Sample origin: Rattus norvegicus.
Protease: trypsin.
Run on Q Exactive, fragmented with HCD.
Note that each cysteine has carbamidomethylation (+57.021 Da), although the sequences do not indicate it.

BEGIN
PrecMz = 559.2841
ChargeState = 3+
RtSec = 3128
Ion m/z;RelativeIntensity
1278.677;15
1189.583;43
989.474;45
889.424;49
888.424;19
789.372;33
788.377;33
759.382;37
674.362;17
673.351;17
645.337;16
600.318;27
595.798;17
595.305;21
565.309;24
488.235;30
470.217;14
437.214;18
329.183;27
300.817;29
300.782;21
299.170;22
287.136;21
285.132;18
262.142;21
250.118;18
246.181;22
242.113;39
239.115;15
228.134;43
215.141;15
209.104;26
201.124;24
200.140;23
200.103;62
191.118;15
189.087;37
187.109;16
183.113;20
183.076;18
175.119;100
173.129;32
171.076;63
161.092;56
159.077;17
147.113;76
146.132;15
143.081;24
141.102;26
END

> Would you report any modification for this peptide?
No, there is none to report.

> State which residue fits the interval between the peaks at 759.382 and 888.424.
The spacing of 129.042 matches glutamate (E), whose residue mass is 129.043.

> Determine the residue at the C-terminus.
R (arginine).

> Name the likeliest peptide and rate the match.
TSAQVSLTEGHKFDR (near certain)

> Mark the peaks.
{"a2": 161.092, "b2-H2O": 171.076, "y1": 175.119, "b2": 189.087, "b3-H2O": 242.113, "SAQ internal": 287.136, "AQV internal": 299.170, "y3": 437.214, "b5-NH3": 470.217, "y4": 565.309, "y10^2": 595.305, "y6": 759.382, "y7": 888.424, "y8": 989.474, "y10": 1189.583}